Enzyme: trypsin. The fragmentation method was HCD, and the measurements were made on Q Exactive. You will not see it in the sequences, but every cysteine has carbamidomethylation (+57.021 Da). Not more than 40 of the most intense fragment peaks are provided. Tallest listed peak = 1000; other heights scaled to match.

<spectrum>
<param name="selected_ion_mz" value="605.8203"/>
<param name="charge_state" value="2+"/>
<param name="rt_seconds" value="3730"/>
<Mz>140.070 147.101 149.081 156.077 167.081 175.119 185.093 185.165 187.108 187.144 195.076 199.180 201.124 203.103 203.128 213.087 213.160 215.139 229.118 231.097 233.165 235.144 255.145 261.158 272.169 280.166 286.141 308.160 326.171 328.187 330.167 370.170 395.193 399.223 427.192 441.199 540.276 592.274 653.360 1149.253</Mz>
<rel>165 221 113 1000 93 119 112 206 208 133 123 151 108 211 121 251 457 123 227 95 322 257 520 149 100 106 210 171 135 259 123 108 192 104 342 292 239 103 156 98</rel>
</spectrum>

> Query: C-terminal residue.
Residue: histidine (H).

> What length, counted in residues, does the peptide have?
It contains 11 residues.

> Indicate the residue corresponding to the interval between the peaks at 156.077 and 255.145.
It works out to 99.068, which fits valine (V) (residue mass 99.068).

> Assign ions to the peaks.
m/z 156.077: y1
m/z 255.145: y2
m/z 370.170: y3
m/z 427.192: y4
m/z 540.276: y5
m/z 653.360: y6
m/z 231.097: b2
m/z 213.087: b2-H2O
m/z 326.171: b3-H2O
m/z 441.199: b4-H2O
m/z 203.103: a2
m/z 185.165: internal VL-CO
m/z 187.144: internal TL-CO
m/z 201.124: internal LD-CO
m/z 213.160: internal VL
m/z 215.139: internal TL
m/z 229.118: internal LD
m/z 286.141: internal IGD
m/z 328.187: internal LDV
m/z 330.167: internal TLD
m/z 399.223: internal LIGD

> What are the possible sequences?
* ETLDVLIGDVH [99%]

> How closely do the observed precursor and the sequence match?
The theoretical value, m/z 605.8193, yields a relative error of +1.6 ppm.

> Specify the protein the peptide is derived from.
Reticulon-like protein (MMYC01_201535, A0A175WEB2), residues 158 to 168.

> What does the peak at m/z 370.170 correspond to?
The peak at m/z 370.170 is assigned to y3, which represents the last 3 residues (DVH), charge 1+.